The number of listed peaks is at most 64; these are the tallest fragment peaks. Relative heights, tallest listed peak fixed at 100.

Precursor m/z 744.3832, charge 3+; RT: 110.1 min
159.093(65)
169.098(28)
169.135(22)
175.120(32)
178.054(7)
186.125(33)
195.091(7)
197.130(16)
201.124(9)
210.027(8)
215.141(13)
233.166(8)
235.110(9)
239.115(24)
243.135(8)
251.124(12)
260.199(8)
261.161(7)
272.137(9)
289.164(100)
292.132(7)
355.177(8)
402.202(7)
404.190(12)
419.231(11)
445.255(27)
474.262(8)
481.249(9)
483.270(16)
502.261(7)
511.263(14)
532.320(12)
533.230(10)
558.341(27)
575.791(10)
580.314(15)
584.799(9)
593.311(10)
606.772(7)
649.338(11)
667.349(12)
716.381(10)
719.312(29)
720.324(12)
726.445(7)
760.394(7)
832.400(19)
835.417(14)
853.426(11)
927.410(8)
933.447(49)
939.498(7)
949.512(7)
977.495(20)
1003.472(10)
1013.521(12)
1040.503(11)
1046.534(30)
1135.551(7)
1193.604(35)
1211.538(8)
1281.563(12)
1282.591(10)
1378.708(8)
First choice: HTELVSWK[Carbamidomethyl]FITLWEDNR
How sure: 90%
PTMs: carbamidomethylation on K8 | Elemental formula: C103H151N27O29 | Calculated mass: 2230.1171 Da | Mass error: +4.8 ppm | Matched intensity: 57% | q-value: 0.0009 | From protein: Uncharacterized protein (A0A8R1WFA7) | Taxon: Bombyx mori
Assignments:
  159.093 W immonium
  175.120 y1
  197.130 internal-IT-H2O
  215.141 internal-IT
  233.166 internal-FI-CO
  239.115 b2
  243.135 internal-EL
  261.161 internal-FI
  272.137 y2-NH3
  289.164 y2
  404.190 y3
  481.249 b4
  511.263 b8-NH3++
  533.230 y4
  580.314 b5
  584.799 b9-NH3++
  593.311 b9++
  649.338 b6-H2O
  667.349 b6
  719.312 y5
  832.400 y6
  835.417 b7-H2O
  853.426 b7
  933.447 y7
  1046.534 y8
  1193.604 y9
  1378.708 y10

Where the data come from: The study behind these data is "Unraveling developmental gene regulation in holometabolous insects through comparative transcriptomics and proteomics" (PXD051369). The material is from Bombyx mori. The sample: material: whole animal; time: egg, freshly laid (white); stage: egg. Digested with trypsin. Acquisition: HCD on Orbitrap Exploris 480.